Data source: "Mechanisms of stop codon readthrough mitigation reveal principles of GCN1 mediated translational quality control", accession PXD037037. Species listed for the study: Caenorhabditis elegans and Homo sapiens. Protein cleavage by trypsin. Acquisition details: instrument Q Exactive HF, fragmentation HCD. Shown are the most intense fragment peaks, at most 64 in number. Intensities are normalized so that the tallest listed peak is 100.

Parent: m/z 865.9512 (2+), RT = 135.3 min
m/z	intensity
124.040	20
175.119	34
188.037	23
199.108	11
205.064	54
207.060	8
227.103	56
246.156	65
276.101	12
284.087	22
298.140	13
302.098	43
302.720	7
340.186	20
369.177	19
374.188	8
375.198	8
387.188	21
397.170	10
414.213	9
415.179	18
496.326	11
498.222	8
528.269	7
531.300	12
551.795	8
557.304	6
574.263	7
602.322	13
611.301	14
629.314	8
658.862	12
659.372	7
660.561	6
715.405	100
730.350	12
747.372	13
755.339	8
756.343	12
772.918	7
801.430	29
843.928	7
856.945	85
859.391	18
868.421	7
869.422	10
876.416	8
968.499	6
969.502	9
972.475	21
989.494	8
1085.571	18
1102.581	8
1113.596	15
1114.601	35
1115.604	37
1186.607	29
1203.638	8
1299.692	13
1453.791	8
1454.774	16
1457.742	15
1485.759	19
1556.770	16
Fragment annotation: y1 175.119, y2 246.156, y3 375.198, y4 531.300, y6 747.372, y7 876.416, y8 989.494, y9 1102.581, y9²⁺ 551.795, y10 1203.638, y10²⁺ 602.322, y11²⁺ 658.862, y12²⁺ 715.405, y13²⁺ 772.918, y14²⁺ 801.430, b3 302.098, b4 415.179, b5 528.269, b6 629.314, b13 1485.759, b14 1556.770, y6-NH3 730.350, y7-NH3 859.391, y8-NH3 972.475, y10-NH3 1186.607, y11-NH3 1299.692, b3-H2O 284.087, b4-H2O 397.170, b6-H2O 611.301, a4 387.188, a13 1457.742, prec-H2O²⁺ 856.945
Possible identities:
1) EGDILTLLESEREAR, probability 99%
Chemical formula: C72H123N21O28; Calculated monoisotopic mass: 1729.8846 Da; Precursor error: +1.9 ppm; Share of listed intensity explained: 59%; Cleavages seen: 13 of 14; From protein: Small ribosomal subunit protein eS28 (rps-28, Q95Y04); Protein's organism: Caenorhabditis elegans; Precursor neutral mass: 1729.888 Da; Order not shown by the fragments: S10-E11